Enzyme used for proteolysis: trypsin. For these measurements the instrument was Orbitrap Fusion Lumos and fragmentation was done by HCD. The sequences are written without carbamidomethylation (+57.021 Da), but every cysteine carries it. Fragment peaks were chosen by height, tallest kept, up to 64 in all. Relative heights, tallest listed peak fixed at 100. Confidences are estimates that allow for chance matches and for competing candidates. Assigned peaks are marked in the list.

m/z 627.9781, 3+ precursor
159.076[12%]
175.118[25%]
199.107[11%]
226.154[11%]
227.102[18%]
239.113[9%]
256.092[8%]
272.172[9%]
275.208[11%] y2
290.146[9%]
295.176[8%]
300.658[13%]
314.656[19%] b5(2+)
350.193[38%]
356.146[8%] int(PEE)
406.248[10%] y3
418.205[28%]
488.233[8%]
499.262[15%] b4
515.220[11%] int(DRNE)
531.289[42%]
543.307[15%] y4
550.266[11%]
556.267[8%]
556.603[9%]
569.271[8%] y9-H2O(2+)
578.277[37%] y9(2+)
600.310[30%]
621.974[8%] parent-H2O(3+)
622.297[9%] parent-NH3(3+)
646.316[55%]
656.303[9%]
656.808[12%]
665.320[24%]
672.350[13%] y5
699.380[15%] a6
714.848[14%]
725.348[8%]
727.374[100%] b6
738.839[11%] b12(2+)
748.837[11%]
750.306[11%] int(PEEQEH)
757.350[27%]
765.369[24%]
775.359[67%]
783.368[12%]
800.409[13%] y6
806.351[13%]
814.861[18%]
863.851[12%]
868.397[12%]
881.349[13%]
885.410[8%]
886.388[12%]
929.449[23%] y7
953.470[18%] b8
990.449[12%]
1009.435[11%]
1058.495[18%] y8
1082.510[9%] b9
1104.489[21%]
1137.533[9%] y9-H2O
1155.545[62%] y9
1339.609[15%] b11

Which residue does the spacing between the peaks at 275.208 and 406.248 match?
The two peaks differ by 131.040; this matches methionine (M), residue mass 131.040.

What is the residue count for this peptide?
15 amino acid residues.

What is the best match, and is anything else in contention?
IDRNEVPEEQEHMKK (near certain)

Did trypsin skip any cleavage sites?
2 found, after R3 and K14.

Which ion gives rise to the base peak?
m/z 727.374 is assigned as b6, that is, the first 6 residues (IDRNEV), charge 1+.

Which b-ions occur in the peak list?
b4, b5, b6, b8, b9, b11 and b12.

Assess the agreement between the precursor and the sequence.
With a calculated m/z of 627.9756, the error comes to +3.9 ppm.